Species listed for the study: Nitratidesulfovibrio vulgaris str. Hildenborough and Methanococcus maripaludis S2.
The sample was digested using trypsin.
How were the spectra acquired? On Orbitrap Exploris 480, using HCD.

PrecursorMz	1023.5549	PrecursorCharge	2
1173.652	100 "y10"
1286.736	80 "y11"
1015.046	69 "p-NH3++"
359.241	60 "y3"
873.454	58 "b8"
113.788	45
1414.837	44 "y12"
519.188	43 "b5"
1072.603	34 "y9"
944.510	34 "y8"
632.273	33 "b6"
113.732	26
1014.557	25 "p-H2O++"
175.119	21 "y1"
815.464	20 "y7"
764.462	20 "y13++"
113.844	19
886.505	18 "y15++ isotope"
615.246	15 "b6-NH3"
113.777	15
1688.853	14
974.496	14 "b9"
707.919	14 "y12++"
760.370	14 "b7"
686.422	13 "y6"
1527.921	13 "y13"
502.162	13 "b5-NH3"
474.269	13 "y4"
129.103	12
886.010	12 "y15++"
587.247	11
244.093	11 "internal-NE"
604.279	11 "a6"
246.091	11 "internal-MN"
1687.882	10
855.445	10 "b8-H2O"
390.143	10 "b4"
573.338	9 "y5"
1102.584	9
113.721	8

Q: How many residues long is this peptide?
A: A total of 18 residues.

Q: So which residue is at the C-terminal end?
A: The residue is arginine (R).

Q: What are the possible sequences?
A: SGMNELKITKEEIVDALR (99%)

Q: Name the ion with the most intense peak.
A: mz=1173.652; ion=y10; description=the last 10 residues (TKEEIVDALR), charge 1+

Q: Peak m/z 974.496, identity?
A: At m/z 974.496 the ion is b9, which denotes the first 9 residues (SGMNELKIT), charge 1+.